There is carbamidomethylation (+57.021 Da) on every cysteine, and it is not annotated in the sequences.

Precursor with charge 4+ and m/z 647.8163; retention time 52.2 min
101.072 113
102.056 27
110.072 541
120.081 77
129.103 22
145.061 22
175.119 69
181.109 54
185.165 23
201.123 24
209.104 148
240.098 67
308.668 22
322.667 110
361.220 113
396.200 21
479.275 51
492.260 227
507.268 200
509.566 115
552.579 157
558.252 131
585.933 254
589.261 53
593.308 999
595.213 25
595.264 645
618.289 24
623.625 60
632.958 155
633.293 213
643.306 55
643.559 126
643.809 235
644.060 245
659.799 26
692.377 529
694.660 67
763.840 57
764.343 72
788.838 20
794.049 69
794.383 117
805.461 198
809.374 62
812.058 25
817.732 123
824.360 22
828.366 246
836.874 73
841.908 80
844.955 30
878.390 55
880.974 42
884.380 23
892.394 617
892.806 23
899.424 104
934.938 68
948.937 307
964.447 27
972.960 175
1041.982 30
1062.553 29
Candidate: HAAGGLHFDDRFSDEQLVTMSVR, 99%
Elemental formula: C111H170N34O36S; Explained intensity: 86%; Cleavages seen: 14 of 22; Protein match: Transcription factor Maf (MAF, O75444); Protein's organism: Homo sapiens
Peak annotations: 101.072: imm(Q), 102.056: imm(E), 110.072: imm(H), 120.081: imm(F), 175.119: y1, 181.109: a2, 201.123: VT internal, 209.104: b2, 322.667: b7++, 361.220: y3, 396.200: b8++, 479.275: a6, 492.260: y4, 507.268: b6, 509.566: b14+++, 552.579: b15+++, 593.308: y5, 595.264: b16+++, 632.958: b17+++, 633.293: b17+++ isotope, 643.306: precursor-H2O++++, 643.559: precursor-NH3++++, 643.809: precursor-NH3++++ isotope, 644.060: precursor-NH3++++ 2nd isotope, 692.377: y6, 694.660: y17+++, 763.840: b14++, 764.343: b14++ isotope, 794.049: y21+++, 794.383: y21+++ isotope, 805.461: y7, 817.732: y22+++, 828.366: b15++, 841.908: y14++, 892.394: b16++, 899.424: y15++, 948.937: b17++, 964.447: y16-NH3++, 972.960: y16++, 1062.553: y9

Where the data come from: In terms of species, the sample is from Homo sapiens. Conditions of this sample: strain: U2OS; material: cells; method: Q Exactive HF; fraction: F4. MS/MS fragmentation: HCD.